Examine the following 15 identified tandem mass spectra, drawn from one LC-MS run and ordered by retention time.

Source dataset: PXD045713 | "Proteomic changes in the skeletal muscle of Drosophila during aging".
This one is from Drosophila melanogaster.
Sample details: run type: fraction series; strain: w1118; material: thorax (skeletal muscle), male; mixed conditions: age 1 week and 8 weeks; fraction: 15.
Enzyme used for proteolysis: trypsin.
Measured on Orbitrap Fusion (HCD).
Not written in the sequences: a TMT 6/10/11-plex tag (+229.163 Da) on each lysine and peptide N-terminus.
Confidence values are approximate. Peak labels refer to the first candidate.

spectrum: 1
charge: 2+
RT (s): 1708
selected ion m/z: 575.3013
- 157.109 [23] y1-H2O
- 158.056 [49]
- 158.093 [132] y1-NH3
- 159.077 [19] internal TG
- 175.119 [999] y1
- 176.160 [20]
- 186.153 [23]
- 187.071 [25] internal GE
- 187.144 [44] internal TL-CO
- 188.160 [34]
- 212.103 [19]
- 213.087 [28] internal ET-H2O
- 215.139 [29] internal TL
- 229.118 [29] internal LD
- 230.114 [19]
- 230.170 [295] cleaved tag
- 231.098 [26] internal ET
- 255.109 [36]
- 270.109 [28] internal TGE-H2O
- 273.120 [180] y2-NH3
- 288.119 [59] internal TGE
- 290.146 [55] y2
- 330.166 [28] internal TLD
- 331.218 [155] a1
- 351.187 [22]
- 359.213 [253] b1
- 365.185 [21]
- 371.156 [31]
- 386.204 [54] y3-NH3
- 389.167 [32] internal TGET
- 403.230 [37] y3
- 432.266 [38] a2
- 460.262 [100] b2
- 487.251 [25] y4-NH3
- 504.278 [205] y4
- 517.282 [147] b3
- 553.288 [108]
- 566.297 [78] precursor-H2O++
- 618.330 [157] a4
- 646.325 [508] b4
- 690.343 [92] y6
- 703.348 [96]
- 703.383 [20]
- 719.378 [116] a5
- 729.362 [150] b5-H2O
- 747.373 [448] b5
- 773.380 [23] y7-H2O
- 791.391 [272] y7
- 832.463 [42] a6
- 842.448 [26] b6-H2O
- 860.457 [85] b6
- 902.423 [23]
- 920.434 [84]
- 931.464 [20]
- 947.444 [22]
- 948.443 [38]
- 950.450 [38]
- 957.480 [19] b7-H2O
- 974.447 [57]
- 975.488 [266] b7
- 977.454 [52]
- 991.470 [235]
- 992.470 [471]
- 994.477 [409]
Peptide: ETGETLDR (confidence 0.99)
Share of listed intensity explained: 73%; Protein: mannose-6-phosphate isomerase (Mpi, Q9VH77); Residues: 57-64; Taxon: Drosophila melanogaster

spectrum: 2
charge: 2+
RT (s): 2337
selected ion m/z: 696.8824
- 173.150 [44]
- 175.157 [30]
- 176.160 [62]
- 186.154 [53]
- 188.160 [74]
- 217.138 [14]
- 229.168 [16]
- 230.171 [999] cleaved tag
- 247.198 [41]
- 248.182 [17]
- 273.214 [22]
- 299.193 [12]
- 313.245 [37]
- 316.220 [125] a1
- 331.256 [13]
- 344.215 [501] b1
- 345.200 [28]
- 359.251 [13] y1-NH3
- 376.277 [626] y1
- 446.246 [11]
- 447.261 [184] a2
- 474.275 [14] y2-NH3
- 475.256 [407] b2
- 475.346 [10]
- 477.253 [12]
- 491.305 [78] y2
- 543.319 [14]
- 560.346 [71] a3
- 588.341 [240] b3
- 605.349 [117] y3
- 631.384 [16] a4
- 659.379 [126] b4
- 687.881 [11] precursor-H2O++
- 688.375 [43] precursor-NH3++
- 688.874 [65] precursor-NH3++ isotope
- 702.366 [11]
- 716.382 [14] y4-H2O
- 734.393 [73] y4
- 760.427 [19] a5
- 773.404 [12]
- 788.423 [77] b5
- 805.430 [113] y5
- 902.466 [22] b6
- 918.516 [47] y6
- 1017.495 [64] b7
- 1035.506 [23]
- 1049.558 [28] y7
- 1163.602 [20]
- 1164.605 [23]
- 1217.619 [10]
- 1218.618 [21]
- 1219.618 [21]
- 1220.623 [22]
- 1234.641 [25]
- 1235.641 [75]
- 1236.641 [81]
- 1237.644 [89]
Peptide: NMLAENDK (confidence 0.99)
Share of listed intensity explained: 81%

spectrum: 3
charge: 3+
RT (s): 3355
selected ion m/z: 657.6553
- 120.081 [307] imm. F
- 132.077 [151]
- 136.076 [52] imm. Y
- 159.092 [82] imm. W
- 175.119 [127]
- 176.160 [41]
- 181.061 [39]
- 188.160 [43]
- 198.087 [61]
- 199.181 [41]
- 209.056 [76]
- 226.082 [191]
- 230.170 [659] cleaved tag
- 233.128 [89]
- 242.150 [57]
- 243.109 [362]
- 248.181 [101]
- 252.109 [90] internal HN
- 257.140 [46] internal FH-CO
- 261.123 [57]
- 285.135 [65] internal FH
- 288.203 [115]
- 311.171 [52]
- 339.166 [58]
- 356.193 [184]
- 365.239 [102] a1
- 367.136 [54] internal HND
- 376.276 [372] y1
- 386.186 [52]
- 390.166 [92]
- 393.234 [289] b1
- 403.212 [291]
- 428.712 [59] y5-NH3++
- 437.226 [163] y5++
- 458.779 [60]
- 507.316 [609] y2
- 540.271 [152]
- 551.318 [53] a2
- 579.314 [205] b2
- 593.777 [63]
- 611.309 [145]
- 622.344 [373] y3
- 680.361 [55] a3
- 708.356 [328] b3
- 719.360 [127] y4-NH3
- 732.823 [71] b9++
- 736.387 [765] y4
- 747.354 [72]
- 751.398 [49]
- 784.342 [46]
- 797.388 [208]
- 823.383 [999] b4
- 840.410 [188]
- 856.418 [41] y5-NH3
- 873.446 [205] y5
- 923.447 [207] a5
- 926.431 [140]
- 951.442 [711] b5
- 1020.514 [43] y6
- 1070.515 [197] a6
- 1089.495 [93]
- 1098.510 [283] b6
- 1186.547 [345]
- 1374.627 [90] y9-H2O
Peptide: YWEDQFHNDMK (confidence 0.99)
Share of listed intensity explained: 67%; Protein: Cysteine--tRNA ligase, cytoplasmic (CysRS, Q7KN90); Residues: 210-220; Taxon: Drosophila melanogaster

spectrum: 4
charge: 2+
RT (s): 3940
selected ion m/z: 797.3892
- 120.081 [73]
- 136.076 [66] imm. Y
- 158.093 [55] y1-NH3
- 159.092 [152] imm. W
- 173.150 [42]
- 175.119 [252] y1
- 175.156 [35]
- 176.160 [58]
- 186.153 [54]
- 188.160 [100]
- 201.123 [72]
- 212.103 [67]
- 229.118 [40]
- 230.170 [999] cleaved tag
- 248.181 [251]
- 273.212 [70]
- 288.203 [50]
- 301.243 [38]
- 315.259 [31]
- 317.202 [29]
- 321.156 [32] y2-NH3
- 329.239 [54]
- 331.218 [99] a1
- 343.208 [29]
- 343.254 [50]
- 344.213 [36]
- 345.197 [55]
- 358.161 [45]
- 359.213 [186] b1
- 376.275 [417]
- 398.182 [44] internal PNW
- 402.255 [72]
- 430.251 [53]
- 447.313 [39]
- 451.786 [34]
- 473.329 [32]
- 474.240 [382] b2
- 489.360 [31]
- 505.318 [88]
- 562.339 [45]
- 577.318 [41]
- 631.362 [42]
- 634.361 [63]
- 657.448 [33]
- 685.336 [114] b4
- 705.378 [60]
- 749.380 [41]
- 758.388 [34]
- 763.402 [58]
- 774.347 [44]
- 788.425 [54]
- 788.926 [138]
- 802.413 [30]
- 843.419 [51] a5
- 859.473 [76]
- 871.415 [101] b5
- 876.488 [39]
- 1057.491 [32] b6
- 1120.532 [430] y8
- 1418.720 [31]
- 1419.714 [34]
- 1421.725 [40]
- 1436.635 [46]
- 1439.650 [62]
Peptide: EDPNWWQAYR (confidence 0.99)
Share of listed intensity explained: 49%; Protein: Protein PALS1 (sdt, E2QD98); Residues: 1709-1718; Taxon: Drosophila melanogaster

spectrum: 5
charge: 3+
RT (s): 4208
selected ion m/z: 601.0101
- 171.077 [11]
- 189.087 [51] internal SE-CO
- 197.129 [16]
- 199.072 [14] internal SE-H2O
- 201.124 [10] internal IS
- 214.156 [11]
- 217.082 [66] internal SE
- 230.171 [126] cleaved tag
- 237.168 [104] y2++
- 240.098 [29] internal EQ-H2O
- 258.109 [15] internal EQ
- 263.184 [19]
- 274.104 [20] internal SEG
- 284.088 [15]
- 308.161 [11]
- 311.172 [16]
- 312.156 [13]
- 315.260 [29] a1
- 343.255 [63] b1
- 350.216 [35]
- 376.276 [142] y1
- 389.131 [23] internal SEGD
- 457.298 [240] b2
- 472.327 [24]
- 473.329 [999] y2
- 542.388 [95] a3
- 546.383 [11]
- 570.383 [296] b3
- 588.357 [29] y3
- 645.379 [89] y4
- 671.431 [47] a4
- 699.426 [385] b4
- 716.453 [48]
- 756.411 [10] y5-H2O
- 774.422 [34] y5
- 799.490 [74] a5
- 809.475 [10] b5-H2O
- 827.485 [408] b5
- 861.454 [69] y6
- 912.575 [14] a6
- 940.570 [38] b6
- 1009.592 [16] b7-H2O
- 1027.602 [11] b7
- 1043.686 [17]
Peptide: INIEQISEGDPK (confidence 0.99)
Share of listed intensity explained: 94%

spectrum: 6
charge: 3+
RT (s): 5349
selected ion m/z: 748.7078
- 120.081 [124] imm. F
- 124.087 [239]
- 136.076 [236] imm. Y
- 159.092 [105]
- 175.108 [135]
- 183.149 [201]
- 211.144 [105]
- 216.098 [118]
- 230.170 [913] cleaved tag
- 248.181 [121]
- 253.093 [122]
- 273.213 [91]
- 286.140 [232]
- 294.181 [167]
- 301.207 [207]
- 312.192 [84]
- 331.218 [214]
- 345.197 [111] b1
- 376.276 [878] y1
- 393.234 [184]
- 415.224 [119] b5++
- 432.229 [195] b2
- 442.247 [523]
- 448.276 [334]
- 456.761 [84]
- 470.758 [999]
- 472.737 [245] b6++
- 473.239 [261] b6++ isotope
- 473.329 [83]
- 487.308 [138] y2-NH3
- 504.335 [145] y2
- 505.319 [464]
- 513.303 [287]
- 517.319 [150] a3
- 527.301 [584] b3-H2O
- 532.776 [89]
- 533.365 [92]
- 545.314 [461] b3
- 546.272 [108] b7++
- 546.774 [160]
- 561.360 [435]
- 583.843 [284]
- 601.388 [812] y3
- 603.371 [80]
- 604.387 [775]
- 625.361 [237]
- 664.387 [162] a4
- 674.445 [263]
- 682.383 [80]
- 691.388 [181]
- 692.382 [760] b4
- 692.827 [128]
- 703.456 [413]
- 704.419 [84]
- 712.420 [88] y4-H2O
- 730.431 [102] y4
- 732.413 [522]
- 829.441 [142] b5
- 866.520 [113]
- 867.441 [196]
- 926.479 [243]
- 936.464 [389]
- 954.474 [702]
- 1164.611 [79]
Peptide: DSLFHDFYEMEPQK (confidence 0.99)
Share of listed intensity explained: 39%; Protein: Glycogen phosphorylase (Glyp, Q9XTL9); Residues: 466-479; Taxon: Drosophila melanogaster

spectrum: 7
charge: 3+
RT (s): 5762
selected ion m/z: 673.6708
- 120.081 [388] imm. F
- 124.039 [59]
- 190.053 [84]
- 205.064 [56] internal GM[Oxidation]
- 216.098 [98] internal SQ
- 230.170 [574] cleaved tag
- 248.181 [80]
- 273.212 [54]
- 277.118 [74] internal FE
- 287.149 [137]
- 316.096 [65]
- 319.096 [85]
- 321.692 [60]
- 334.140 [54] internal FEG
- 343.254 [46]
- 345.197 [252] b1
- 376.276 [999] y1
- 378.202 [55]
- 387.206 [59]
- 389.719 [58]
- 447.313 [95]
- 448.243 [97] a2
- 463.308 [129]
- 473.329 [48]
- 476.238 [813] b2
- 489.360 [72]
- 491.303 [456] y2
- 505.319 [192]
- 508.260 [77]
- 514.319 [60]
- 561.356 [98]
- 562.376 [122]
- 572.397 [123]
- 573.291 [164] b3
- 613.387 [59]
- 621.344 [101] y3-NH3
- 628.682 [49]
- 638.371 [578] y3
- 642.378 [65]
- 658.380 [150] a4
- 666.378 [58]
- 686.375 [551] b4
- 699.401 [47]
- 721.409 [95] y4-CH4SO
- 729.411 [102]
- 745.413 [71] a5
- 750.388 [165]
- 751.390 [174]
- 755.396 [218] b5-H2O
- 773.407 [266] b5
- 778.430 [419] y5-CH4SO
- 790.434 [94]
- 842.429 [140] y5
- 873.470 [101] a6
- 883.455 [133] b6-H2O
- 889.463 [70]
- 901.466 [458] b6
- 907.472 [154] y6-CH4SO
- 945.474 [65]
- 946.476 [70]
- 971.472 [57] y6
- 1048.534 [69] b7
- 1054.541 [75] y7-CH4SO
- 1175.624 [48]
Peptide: DMPLSQFEGM[Oxidation]FDK (confidence 0.99)
Share of listed intensity explained: 72%

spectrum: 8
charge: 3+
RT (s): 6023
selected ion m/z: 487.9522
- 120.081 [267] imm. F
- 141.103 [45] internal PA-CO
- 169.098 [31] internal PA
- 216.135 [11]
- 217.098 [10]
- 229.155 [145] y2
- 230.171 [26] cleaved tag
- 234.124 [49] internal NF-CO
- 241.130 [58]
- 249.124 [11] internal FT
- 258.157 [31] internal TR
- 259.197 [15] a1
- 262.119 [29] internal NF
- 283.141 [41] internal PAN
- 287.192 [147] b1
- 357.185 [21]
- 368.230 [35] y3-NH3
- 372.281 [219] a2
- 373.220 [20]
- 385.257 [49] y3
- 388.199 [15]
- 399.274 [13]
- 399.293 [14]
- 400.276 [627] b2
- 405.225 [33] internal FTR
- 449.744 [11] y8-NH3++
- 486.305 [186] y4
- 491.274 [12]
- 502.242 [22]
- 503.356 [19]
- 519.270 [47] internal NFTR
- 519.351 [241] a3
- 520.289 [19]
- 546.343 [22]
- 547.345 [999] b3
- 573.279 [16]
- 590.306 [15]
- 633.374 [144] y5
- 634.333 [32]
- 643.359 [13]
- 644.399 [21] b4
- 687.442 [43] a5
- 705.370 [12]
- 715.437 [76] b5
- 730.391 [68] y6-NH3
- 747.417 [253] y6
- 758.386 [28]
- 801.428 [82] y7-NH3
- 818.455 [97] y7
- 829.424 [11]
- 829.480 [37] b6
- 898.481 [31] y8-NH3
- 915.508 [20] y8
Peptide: GLFPANFTRPI (confidence 0.99)
Share of listed intensity explained: 92%; Protein: Amphiphysin (Amph, Q7KLE5); Residues: 592-602; Taxon: Drosophila melanogaster

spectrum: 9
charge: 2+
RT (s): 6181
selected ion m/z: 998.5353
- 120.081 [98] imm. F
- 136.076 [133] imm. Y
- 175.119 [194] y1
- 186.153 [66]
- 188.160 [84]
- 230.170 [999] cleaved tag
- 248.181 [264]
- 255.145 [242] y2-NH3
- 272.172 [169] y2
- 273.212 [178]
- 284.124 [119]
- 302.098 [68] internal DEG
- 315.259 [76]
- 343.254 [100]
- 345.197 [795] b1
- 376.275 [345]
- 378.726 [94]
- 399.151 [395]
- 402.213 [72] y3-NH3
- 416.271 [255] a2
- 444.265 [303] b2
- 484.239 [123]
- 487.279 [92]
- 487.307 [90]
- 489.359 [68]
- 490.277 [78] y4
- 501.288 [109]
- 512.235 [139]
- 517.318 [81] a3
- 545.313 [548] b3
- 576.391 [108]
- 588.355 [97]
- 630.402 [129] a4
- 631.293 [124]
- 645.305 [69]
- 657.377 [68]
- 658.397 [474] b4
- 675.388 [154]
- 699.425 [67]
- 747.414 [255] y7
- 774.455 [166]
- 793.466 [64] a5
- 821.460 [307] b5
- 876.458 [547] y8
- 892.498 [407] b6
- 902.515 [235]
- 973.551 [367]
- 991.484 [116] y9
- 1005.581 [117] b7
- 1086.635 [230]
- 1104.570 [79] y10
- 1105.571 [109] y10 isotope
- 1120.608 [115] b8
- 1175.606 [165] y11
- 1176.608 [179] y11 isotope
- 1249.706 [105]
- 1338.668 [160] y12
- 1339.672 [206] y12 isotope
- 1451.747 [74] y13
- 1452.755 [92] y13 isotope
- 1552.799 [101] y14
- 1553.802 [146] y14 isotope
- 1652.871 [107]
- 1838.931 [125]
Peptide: DVTLYAIDEGTVAFPR (confidence 0.99)
Share of listed intensity explained: 64%; Protein: Nicotinate phosphoribosyltransferase (Naprt, Q9VQX4); Residues: 115-130; Taxon: Drosophila melanogaster

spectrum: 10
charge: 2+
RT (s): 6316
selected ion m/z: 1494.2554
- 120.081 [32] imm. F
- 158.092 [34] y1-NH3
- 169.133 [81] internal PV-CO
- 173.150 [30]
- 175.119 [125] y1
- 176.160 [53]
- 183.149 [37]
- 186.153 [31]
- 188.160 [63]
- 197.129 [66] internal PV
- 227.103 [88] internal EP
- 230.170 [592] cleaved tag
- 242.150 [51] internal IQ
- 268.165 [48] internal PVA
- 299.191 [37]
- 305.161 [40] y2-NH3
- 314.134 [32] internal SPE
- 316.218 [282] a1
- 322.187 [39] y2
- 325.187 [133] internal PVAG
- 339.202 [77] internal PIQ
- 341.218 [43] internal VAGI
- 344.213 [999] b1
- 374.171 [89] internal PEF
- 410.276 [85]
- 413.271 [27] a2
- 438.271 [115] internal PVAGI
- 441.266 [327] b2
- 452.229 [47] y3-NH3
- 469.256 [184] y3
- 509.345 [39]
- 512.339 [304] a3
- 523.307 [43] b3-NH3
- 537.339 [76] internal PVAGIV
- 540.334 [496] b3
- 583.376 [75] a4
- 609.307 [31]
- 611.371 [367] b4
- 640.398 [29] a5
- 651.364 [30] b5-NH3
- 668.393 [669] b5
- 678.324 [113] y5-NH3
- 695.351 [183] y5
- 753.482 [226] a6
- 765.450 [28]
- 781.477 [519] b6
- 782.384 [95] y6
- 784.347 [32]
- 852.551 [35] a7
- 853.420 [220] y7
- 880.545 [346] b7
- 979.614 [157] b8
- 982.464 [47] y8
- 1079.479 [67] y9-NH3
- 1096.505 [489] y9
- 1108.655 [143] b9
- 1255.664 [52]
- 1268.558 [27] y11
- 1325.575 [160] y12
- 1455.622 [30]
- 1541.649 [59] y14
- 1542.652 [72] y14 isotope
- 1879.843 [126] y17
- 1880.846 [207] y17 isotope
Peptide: NPVAGIVVEPIQSEGGDNEASPEFFR (confidence 0.99)
Share of listed intensity explained: 94%

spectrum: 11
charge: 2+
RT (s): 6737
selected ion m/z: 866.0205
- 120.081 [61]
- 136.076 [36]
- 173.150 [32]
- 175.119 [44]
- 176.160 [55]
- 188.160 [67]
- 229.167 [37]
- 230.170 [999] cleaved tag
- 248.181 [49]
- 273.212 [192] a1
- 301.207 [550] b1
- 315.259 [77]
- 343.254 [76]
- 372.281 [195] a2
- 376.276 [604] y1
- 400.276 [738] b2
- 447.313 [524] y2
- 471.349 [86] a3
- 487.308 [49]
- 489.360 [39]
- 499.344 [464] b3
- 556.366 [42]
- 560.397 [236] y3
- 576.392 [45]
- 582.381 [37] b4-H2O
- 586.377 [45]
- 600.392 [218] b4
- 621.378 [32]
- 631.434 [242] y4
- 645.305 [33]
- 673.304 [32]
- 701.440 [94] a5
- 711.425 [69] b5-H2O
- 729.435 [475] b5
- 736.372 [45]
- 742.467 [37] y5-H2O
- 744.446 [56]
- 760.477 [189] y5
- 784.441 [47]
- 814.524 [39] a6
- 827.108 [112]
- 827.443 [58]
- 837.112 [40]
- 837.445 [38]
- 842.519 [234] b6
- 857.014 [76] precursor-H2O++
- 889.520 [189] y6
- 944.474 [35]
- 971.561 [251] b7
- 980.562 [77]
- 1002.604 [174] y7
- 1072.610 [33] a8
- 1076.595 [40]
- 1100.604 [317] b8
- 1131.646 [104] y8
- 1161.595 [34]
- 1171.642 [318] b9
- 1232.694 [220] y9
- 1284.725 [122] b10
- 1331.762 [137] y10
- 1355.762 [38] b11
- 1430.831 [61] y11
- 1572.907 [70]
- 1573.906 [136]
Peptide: AVVTELEEAIAK (confidence 0.99)
Share of listed intensity explained: 83%; Protein: Protein seele (sel, Q7JXF7); Residues: 32-43; Taxon: Drosophila melanogaster

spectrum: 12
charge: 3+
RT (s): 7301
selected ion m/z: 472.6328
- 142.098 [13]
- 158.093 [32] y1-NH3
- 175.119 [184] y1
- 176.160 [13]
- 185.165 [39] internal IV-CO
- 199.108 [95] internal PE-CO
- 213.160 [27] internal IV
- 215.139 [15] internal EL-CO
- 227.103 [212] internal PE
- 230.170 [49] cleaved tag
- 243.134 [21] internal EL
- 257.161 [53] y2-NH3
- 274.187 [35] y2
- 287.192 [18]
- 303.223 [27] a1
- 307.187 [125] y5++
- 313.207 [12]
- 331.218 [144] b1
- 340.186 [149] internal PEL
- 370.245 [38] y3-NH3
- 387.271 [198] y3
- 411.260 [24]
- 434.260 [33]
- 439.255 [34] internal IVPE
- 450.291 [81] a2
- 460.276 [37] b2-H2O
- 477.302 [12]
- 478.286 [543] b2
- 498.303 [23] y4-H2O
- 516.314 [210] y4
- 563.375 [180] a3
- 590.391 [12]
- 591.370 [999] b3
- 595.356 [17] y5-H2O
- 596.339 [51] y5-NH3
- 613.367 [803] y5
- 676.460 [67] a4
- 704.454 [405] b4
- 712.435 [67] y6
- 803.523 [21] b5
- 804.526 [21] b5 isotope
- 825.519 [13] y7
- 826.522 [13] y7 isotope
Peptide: TFLIVPELVR (confidence 0.99)
Share of listed intensity explained: 97%

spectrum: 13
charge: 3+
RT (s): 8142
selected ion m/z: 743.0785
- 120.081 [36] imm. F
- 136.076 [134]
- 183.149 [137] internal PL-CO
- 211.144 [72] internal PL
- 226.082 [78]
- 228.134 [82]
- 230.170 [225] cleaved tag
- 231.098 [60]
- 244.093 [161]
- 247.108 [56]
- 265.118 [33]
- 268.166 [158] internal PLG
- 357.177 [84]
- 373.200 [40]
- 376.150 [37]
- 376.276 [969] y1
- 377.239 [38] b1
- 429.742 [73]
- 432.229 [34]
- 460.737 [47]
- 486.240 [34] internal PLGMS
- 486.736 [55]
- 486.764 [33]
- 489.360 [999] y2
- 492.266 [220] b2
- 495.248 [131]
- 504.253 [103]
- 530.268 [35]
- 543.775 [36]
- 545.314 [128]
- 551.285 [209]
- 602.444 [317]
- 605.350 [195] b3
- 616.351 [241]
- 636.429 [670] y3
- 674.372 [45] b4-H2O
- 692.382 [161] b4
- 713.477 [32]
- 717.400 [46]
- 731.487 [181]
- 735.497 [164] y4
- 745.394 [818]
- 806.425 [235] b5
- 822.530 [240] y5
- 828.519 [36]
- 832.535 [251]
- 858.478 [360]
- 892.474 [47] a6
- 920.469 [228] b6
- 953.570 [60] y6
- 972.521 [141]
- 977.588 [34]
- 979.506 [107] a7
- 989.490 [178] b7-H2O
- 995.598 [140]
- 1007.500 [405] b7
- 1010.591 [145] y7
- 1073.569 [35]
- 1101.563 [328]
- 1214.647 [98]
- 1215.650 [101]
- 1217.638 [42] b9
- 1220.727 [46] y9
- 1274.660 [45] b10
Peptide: FDLSNNSPLGMSVFLK (confidence 0.99)
Share of listed intensity explained: 55%; Protein: Fatty acid synthase (FASN1, B7Z001); Residues: 1801-1816; Taxon: Drosophila melanogaster

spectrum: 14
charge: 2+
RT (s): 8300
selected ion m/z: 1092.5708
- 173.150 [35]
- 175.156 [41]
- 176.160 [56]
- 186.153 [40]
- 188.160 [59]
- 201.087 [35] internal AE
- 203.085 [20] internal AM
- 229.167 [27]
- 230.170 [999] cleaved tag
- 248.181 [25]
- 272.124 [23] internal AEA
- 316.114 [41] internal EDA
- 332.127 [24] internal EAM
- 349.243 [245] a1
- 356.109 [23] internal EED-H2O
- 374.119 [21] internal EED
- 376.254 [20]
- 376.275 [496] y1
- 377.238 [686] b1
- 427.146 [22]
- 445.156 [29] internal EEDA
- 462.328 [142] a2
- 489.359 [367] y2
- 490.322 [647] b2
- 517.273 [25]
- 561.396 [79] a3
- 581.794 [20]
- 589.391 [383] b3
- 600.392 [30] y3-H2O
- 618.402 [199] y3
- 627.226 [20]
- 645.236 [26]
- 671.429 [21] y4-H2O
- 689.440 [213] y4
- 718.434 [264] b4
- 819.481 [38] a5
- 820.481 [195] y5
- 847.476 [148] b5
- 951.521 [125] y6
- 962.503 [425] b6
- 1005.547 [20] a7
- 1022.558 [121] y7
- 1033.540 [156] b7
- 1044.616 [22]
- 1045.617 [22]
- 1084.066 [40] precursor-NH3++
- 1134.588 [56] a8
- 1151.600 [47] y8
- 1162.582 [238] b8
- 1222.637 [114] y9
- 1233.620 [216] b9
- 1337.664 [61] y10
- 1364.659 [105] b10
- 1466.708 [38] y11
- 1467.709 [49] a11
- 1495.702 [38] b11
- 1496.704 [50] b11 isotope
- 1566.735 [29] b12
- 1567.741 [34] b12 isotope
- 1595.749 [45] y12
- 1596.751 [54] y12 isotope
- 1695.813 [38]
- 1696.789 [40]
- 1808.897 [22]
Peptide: FLVEEDAEAMMAELK (confidence 0.99)
Share of listed intensity explained: 93%; Protein: Troponin C, isoform 1 (TpnC41C, P47947); Residues: 76-90; Taxon: Drosophila melanogaster

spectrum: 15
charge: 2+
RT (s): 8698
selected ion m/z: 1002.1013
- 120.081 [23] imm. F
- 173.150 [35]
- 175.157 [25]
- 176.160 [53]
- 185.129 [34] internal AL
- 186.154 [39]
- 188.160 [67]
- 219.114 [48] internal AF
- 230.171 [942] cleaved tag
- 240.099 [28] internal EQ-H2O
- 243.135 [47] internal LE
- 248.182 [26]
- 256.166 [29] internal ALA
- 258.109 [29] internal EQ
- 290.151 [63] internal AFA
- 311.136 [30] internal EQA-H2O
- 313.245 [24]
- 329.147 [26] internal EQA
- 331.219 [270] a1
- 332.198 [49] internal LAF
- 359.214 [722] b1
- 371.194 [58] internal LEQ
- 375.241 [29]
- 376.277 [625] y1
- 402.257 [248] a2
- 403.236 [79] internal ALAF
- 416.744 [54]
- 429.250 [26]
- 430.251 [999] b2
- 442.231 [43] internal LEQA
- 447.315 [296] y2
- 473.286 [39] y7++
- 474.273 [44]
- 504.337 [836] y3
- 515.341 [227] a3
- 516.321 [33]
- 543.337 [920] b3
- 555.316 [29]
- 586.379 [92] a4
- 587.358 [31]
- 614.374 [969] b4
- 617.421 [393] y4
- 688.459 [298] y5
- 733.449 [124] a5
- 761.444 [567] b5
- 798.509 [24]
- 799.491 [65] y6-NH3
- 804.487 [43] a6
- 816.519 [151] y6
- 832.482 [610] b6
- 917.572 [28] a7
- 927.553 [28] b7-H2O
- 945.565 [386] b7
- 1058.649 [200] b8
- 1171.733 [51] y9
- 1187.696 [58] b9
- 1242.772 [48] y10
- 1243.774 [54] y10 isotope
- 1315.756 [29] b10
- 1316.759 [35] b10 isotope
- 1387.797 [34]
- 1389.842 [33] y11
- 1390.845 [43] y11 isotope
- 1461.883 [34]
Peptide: EALAFAILEQALGAK (confidence 0.99)
Share of listed intensity explained: 95%; Protein: AT02348p (UQCR-C2, Q9VV75); Residues: 272-286; Taxon: Drosophila melanogaster